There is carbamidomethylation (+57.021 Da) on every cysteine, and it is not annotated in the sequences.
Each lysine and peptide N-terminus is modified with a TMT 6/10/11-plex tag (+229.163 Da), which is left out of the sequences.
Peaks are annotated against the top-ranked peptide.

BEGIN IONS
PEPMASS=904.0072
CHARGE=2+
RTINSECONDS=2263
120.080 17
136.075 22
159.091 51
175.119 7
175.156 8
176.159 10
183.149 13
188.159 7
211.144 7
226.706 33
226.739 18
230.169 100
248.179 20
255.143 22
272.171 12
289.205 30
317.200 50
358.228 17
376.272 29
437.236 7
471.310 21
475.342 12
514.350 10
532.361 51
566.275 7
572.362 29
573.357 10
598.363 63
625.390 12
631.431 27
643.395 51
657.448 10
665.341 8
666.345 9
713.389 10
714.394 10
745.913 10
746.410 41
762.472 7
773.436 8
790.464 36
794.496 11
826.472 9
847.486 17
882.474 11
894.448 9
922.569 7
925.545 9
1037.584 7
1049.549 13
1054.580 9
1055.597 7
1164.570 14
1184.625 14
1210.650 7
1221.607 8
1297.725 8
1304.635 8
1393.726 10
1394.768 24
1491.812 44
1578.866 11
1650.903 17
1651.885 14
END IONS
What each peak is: [(230.17, "whole tag"), (598.36, "y6+"), (317.20, "b1+"), (289.21, "a1+"), (255.14, "y2-NH3+"), (272.17, "y2+"), (882.47, "b6+"), (745.91, "y14++"), (713.39, "y7+"), (925.55, "y9+"), (1054.58, "y10+"), (826.47, "y8+"), (665.34, "internal PPIEEV"), (175.12, "y1+"), (437.24, "internal PPIE"), (566.28, "internal PPIEE"), (1055.60, "y10+ iso1")]
Best match: SPPIEEVIDAGVVPR
Conf.: 0.99
Modified residues: only the fixed ones
Calculated mass: 1806.0090 Da
Mass error: -5.1 ppm
Share of listed intensity explained: 31%
Observed mass: 1806.000 Da

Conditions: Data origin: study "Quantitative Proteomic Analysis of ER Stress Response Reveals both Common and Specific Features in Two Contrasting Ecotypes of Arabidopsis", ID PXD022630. Species: Arabidopsis thaliana. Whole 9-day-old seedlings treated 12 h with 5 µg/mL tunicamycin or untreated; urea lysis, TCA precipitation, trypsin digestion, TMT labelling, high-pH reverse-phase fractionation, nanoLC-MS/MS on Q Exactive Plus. Sample conditions: material: whole seedlings. Proteins were proteolysed with trypsin. Note that fragmentation was by HCD.